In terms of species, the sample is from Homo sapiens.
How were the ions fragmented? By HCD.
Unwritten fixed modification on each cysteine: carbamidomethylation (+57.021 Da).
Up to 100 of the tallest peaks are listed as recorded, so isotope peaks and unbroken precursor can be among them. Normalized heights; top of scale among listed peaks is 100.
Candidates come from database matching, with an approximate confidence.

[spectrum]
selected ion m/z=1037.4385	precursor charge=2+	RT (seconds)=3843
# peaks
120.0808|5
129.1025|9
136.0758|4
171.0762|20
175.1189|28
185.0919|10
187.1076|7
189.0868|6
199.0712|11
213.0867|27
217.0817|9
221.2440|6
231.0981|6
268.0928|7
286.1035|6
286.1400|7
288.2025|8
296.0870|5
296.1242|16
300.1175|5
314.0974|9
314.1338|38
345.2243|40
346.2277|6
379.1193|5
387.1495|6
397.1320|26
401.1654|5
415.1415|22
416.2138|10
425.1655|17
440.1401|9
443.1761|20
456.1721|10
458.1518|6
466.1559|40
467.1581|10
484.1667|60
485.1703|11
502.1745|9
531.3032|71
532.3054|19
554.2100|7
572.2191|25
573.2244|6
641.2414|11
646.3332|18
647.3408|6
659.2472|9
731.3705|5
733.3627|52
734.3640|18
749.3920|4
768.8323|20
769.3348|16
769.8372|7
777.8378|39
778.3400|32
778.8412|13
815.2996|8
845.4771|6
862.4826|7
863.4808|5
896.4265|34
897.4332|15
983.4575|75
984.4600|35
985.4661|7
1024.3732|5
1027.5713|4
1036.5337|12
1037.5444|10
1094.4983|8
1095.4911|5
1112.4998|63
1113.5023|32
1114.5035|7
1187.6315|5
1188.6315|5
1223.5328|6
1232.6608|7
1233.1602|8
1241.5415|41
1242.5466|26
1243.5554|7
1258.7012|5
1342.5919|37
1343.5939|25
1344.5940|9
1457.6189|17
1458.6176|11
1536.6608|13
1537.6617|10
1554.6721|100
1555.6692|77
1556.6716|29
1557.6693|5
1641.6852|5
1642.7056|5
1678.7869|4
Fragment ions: 175.1189 -> y1 +R | 288.2025 -> y2 +L | 345.2243 -> y3 +G | 531.3032 -> y4 +W | 646.3332 -> y5 +D | 733.3627 -> y6 +S | 896.4265 -> y7 +Y | 983.4575 -> y8 +S | 1112.4998 -> y9 +E | 1241.5415 -> y10 +E | 1342.5919 -> y11 +T | 1457.6189 -> y12 +D | 1554.6721 -> y13 +P | 777.8378 -> y13++ | 217.0817 -> b2 +Q(+0.98)S | 1094.4983 -> y9-H2O | 1223.5328 -> y10-H2O | 1536.6608 -> y13-H2O | 768.8323 -> y13-H2O++ | 199.0712 -> b2-H2O | 314.0974 -> b3-H2O | 415.1415 -> b4-H2O | 502.1745 -> b5-H2O | 815.2996 -> b8-H2O | 189.0868 -> a2 | 185.0919 -> internal SP | 213.0867 -> internal PD | 231.0981 -> internal TE | 286.1400 -> internal TSP | 296.1242 -> internal PDT-H2O | 300.1175 -> internal SPD | 314.1338 -> internal PDT | 401.1654 -> internal DTSP | 443.1761 -> internal PDTE | 572.2191 -> internal PDTEE | 659.2472 -> internal PDTEES | 136.0758 -> immonium Y | 346.2277 -> y3 isotope | 532.3054 -> y4 isotope | 573.2244 -> internal PDTEE isotope | 647.3408 -> y5 isotope | 734.3640 -> y6 isotope | 769.3348 -> y13-H2O++ isotope | 769.8372 -> y13-H2O++ 2nd isotope | 778.3400 -> y13++ isotope | 778.8412 -> y13++ 2nd isotope | 897.4332 -> y7 isotope | 984.4600 -> y8 isotope | 985.4661 -> y8 2nd isotope | 1113.5023 -> y9 isotope | 1114.5035 -> y9 2nd isotope | 1242.5466 -> y10 isotope | 1243.5554 -> y10 2nd isotope | 1343.5939 -> y11 isotope | 1344.5940 -> y11 2nd isotope | 1458.6176 -> y12 isotope | 1537.6617 -> y13-H2O isotope | 1555.6692 -> y13 isotope | 1556.6716 -> y13 2nd isotope | 1557.6693 -> y13 3rd isotope
Interpretation: Q(+0.98)SDTSPDTEESYSDWGLR [0.75]; or QSDTSPDTEESYSDWGLR isolated at M+1 [0.15]
The extra dalton could be deamidation or an isotope peak.